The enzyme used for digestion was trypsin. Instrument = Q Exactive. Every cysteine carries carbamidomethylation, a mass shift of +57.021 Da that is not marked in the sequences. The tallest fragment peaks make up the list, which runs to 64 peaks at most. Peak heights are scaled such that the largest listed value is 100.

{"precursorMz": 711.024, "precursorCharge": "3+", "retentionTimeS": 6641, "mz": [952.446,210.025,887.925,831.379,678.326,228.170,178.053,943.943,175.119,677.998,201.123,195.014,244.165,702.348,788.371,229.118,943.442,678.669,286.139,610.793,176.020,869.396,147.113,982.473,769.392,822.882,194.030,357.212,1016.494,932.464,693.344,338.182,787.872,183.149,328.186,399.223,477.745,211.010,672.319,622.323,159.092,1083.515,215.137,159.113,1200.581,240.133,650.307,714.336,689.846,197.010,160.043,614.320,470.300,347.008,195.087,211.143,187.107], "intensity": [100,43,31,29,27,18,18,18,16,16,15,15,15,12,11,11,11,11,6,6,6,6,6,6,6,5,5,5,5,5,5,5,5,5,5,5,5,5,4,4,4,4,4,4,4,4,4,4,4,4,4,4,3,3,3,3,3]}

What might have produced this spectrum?
VKELSFQSEEDRKNHER
Est. probability: 0.99
Could also be: n/a

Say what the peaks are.
175.119	y1
201.123	LS internal
211.143	b2-NH3
228.170	b2
357.212	b3
470.300	b4
477.745	y7 2+
650.307	y10 2+
677.998	y16 3+
714.336	y11 2+
787.872	y12 2+
831.379	y13 2+
887.925	y14 2+
943.442	y15-H2O 2+
943.943	y15-NH3 2+
952.446	y15 2+
1016.494	y16 2+